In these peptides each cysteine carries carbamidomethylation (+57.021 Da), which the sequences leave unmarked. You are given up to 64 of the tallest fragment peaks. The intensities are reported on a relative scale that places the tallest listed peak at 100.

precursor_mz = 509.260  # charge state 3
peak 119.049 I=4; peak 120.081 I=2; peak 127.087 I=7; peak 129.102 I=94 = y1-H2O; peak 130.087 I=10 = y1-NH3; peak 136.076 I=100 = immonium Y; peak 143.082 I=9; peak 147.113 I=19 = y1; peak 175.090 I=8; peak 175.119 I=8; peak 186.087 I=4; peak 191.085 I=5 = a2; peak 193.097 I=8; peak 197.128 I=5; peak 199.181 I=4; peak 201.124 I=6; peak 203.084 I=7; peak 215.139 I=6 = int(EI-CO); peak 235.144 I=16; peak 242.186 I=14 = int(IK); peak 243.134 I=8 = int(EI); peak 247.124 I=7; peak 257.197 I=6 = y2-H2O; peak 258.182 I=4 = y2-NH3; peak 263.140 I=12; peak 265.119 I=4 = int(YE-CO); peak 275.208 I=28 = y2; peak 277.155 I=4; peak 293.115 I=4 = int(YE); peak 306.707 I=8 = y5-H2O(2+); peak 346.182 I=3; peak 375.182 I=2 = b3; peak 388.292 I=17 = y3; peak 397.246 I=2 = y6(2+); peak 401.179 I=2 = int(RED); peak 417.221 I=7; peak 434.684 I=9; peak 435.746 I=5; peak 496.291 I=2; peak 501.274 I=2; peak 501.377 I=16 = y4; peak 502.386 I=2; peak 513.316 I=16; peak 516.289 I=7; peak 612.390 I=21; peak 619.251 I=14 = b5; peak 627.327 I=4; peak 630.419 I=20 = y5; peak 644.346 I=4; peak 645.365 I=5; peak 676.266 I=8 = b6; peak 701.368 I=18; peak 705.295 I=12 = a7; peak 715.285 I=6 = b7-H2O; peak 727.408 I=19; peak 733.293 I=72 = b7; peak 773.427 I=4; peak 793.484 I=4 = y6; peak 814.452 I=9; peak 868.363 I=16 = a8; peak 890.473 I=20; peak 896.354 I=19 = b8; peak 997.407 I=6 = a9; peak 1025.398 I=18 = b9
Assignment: SMREDGGYEIIKK (prob. 99%)
Mods: none | Chemical formula: C65H108N18O22S | Monoisotopic mass: 1524.7606 Da | Share of listed intensity explained: 67% | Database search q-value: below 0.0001 | Protein: Glutamine synthetase (LOC101261030, A0A3Q7GIP0) | Protein's organism: Solanum lycopersicum

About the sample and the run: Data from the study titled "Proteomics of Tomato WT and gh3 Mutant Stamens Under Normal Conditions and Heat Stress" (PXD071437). Sampled organism(s): Solanum lycopersicum. The digestion used trypsin. For these measurements the instrument was Q Exactive.